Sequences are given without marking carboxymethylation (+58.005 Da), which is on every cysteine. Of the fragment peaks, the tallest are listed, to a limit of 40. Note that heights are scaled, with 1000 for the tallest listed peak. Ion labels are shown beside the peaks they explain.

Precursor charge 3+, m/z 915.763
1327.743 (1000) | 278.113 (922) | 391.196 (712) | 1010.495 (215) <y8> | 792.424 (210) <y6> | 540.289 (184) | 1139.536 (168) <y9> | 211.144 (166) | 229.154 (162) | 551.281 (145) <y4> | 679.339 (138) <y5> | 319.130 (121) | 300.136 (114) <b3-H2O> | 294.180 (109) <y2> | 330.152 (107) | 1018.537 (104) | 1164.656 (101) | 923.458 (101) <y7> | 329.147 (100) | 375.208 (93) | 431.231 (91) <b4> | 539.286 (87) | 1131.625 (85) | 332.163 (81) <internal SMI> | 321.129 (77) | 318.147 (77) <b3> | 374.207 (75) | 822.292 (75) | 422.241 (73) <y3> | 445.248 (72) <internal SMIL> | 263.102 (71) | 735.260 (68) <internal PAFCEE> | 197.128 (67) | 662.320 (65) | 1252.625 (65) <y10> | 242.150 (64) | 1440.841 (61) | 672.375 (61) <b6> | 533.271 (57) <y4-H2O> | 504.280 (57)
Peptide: VSMILQSPAFCEELESMIQEQFK
Reliability: almost certain
Calculated monoisotopic mass: 2744.2747 Da
Intensity explained: 29%
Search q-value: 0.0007
Residues the ladder does not order: V1-M3, L5-Q6, S7-E13, F22-K23

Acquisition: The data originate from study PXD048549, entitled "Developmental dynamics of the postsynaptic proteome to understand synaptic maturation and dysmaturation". The study's record names Callithrix jacchus and Mus musculus. The sample: health: normal; time: adult; extract: postsynaptic density fraction. Cleavage enzyme: trypsin. Recorded with HCD fragmentation (instrument: Q Exactive HF-X).